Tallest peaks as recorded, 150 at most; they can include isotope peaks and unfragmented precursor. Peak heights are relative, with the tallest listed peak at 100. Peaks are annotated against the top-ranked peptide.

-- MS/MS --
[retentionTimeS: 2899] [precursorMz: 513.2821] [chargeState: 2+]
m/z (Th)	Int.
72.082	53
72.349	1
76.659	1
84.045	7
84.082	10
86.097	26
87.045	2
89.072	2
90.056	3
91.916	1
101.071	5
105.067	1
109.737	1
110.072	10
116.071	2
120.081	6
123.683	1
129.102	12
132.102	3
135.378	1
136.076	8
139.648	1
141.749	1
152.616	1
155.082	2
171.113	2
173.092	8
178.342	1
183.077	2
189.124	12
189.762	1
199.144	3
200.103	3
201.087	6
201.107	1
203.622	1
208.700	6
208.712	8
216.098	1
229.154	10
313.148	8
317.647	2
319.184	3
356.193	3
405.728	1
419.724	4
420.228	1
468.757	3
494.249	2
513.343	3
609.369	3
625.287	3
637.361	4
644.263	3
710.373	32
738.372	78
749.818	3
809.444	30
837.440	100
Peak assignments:
y1	90.056
y2	189.124
b2	201.087
b4	494.249
b5	625.287
b5(2+)	313.148
b6	738.372
b7	837.440
b8(2+)	468.757
y2-H2O	171.113
b2-H2O	183.077
a2	173.092
a6	710.373
a7	809.444
internal VV	199.144
imm(V)	72.082
imm(E-H2O)	84.045
imm(L/I)	86.097
imm(H)	110.072
Assignment: AEHRMLVVA
Conf.: almost certain
PTMs: none
Monoisotopic mass: 1024.5488 Da
Bonds covered: 6 of 8
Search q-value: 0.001

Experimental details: Sample from Homo sapiens. Conditions of this sample: material: ovarian tumor tissue; clinical group: high-grade serous ovarian carcinoma; extract: MHC class I immunoprecipitated peptides (W6/32). Proteolytic digestion was not part of the sample preparation. Measured on Q Exactive HF.